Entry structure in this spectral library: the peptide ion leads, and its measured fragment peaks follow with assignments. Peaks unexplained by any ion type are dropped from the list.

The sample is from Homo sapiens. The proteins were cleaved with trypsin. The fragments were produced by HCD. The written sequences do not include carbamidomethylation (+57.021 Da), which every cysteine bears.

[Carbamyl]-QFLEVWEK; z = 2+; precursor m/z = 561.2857
120.081 0.12 = imm(F)
129.102 0.14 = y1-H2O
130.086 0.13 = y1-NH3
144.077 0.44 = a1
147.113 0.29 = y1
159.092 0.41 = imm(W)
172.072 1.00 = b1
201.123 0.06 = int EV-CO
215.139 0.05 = int LE-CO
229.118 0.10 = int EV
233.165 0.16 = int FL-CO
243.134 0.19 = int LE
258.145 0.40 = y2-H2O
258.160 0.11 = int VW-CO
261.160 0.20 = int FL
276.155 0.40 = y2
286.155 0.24 = int VW
288.135 0.06 = int WE-CO
302.113 0.25 = b2-NH3
316.129 0.25 = int WE
319.140 0.31 = b2
342.202 0.17 = int LEV
390.203 0.31 = int FLE
415.197 0.29 = b3-NH3
445.209 0.05 = y3-NH3
462.234 0.89 = y3
489.270 0.13 = int FLEV
528.282 0.04 = int LEVW
544.238 0.11 = b4-NH3
672.335 0.17 = y5-H2O
690.345 0.50 = y5
803.429 0.27 = y6
932.490 0.04 = y7-H2O
950.498 0.21 = y7
ID confidence: 99%

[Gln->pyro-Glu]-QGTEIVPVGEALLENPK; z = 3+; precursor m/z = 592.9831
129.102 0.07 = y1-H2O
147.113 0.06 = y1
157.133 0.07 = int AL-CO
169.061 0.06 = b2
169.134 0.51 = int VP-CO
185.128 0.05 = int AL
187.072 0.14 = int GE
197.129 0.37 = int VP
213.086 0.08 = int TE-H2O
226.154 0.07 = y2-H2O
231.098 0.12 = int TE
244.166 0.40 = y2
252.096 0.07 = b3-H2O
254.150 0.11 = int PVG
258.108 0.08 = int GEA
270.108 0.14 = b3
341.181 0.09 = y3-NH3
344.182 0.06 = int TEI
358.208 0.22 = y3
371.155 0.08 = a4
381.140 1.00 = b4-H2O
383.192 0.26 = int PVGE
399.151 0.71 = b4
454.229 0.26 = int LENP
469.242 0.10 = y4-H2O
484.238 0.29 = a5
487.251 0.47 = y4
494.224 0.25 = b5-H2O
512.235 0.57 = b5
567.313 0.12 = int PVGEAL
583.824 0.62 = y11 2+
600.335 0.92 = y5
611.304 0.24 = b6
633.359 0.20 = y12 2+
713.419 0.45 = y6
784.454 0.36 = y7
913.495 0.08 = y8
970.520 0.58 = y9
1069.588 0.18 = y10
1166.640 0.09 = y11
ID confidence: 99%

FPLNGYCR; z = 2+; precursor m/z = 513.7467
112.088 0.02 = imm(R-NH3)
120.081 0.54 = imm(F)
136.076 0.04 = imm(Y)
158.093 0.03 = y1-NH3
175.120 0.11 = y1
183.150 0.35 = int PL-CO
211.145 0.17 = int PL
217.134 0.28 = a2
228.135 0.02 = int LN
245.129 0.16 = b2
318.124 0.02 = y2-NH3
325.188 0.05 = int PLN
335.151 0.02 = y2
340.203 0.03 = b3-H2O
358.214 0.04 = b3
431.698 0.02 = y7-NH3 2+
440.212 0.18 = y7 2+
472.257 0.02 = b4
498.215 0.05 = y3
505.233 0.02 = precursor-NH3 2+
555.236 0.29 = y4
652.253 0.07 = y5-NH3
669.280 1.00 = y5
765.339 0.04 = y6-NH3
782.365 0.85 = y6
862.391 0.01 = y7-NH3
879.418 0.28 = y7
ID confidence: 99%